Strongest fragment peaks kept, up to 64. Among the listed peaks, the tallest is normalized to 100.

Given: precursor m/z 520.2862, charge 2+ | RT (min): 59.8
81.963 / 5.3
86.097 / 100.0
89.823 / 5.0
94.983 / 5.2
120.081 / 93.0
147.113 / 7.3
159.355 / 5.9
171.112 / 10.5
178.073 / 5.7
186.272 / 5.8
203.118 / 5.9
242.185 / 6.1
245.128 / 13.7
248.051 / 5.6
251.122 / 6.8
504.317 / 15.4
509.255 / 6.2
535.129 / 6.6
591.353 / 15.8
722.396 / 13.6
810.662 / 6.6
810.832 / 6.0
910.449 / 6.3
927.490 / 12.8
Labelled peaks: {"immonium L/I": 86.097, "immonium F": 120.081, "y1": 147.113, "b2": 171.112, "y2-H2O": 242.185, "int. PF": 245.128, "y4": 504.317, "y5": 591.353, "y6": 722.396}
Best candidate: LGFMSPFIK
Conf.: high, 99%
Chemical formula: C51H78N10O11S; Calculated mass: 1038.5572 Da; Error: +0.6 ppm; Bond coverage: 5 of 8; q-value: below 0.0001; Protein match: Dihydrolipoyllysine-residue succinyltransferase component of 2-oxoglutarate dehydrogenase complex, mitochondrial (LOC103518495, A0A3Q0JCA7); Observed mass: 1038.558 Da

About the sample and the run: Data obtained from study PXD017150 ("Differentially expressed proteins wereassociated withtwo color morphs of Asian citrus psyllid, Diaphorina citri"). The sample analysed here came from Diaphorina citri. The study compares protein profiles of blue and non-blue (gray and yellow) color morphs of the Asian citrus psyllid, which differ in flight capacity and in how efficiently they transmit the Huanglongbing-associated bacterium. It also asks how infection with that bacterium changes the abundance of immunity-related proteins in each morph. Cleaved with trypsin. MS instrument: Q Exactive.